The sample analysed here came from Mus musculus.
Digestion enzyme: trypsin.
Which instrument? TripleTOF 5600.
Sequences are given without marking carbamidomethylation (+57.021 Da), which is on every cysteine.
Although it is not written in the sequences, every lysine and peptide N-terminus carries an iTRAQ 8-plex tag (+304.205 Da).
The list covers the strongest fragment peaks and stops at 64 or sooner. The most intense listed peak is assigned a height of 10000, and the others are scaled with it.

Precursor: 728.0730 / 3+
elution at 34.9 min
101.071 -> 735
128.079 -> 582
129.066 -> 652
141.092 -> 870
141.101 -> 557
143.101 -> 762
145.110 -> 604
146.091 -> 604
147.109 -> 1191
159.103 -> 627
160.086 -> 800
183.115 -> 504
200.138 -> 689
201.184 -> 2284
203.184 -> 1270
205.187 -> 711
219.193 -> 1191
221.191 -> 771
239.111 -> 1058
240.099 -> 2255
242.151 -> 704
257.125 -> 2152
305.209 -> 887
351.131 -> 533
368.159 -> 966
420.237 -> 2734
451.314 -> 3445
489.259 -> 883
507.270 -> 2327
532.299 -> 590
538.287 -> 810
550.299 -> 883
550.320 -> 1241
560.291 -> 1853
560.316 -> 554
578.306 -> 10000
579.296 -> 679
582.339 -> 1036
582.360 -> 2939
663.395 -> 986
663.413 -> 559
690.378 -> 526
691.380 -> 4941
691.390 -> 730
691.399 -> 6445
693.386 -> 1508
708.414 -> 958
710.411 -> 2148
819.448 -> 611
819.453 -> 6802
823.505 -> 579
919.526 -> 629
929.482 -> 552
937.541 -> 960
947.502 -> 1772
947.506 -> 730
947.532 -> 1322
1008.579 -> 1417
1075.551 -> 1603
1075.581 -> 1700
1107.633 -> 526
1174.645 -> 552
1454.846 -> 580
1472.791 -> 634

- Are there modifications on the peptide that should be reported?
  Nope.

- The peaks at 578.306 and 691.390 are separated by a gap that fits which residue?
  Spacing 113.084 -> leucine or isoleucine (L/I), residue mass 113.084.

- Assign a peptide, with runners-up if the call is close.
  DSAIQQQVANLQMK
ID confidence: confident
Not ruled out: none

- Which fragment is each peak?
  - 578.306: b(3)+
- 819.453: b(5)+
- 451.314: y(1)+
- 582.360: y(2)+
- 420.237: b(1)+
- 507.270: b(2)+
- 257.125: internal QQ
- 710.411: y(3)+
- 560.291: b(3)-H2O+
- 1075.581: b(7)+
- 693.386: y(3)-NH3+
- 1008.579: y(6)+
- 550.320: a(3)+
- 663.395: a(4)+
- 937.541: y(5)+
- 489.259: b(2)-H2O+
- 101.071: Imm-Q
- 691.390: b(4)+
- 947.506: b(6)+
- 242.151: internal IQ
- 1472.791: b(11)+
- 823.505: y(4)+
- 929.482: b(6)-H2O+
- 1174.645: b(8)+
- 1107.633: y(7)+